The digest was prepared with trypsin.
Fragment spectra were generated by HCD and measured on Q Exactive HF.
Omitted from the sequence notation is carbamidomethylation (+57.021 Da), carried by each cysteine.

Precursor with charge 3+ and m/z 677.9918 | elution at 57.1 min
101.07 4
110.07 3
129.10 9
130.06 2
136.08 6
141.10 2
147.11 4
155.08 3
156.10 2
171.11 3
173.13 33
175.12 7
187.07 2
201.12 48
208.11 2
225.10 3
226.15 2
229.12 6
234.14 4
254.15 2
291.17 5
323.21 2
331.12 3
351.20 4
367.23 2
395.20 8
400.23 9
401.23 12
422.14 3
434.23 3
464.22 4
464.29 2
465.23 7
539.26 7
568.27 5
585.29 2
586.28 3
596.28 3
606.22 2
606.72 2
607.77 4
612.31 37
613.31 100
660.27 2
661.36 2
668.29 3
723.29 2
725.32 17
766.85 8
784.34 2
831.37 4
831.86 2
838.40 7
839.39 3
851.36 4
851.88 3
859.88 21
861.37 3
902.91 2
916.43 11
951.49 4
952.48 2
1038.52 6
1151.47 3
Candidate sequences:
- DITDNYGSKSLIGEGSYGR (0.99)
Molecular formula: C86H134N24O33; Calculated monoisotopic mass: 2030.9545 Da; Error: -0.5 ppm; Share of listed intensity explained: 29%; Backbone bonds with an ion: 10 of 18; Stretches of unproven order: D1-I2, D4-K9, G15-S16, Y17-G18
Peak identities:
101.07 4 ?
110.07 3 ?
129.10 9 ?
130.06 2 ?
136.08 6 imm. Y
141.10 2 ?
147.11 4 ?
155.08 3 ?
156.10 2 ?
171.11 3 ?
173.13 33 ?
175.12 7 y1+
187.07 2 ?
201.12 48 a2+
208.11 2 ?
225.10 3 ?
226.15 2 ?
229.12 6 b2+
234.14 4 ?
254.15 2 ?
291.17 5 ?
323.21 2 ?
331.12 3 TDN internal
351.20 4 ?
367.23 2 ?
395.20 8 y3+
400.23 9 ?
401.23 12 ?
422.14 3 ?
434.23 3 ?
464.22 4 y4-H2O+
464.29 2 ?
465.23 7 ?
539.26 7 y5+
568.27 5 y16+++
585.29 2 ?
586.28 3 ?
596.28 3 ?
606.22 2 ?
606.72 2 ?
607.77 4 ?
612.31 37 ?
613.31 100 ?
660.27 2 ?
661.36 2 ?
668.29 3 y6+
723.29 2 ?
725.32 17 y7+
766.85 8 b15-H2O++
784.34 2 ?
831.37 4 ?
831.86 2 ?
838.40 7 y8+
839.39 3 ?
851.36 4 ?
851.88 3 ?
859.88 21 ?
861.37 3 ?
902.91 2 ?
916.43 11 ?
951.49 4 y9+
952.48 2 ?
1038.52 6 y10+
1151.47 3 ?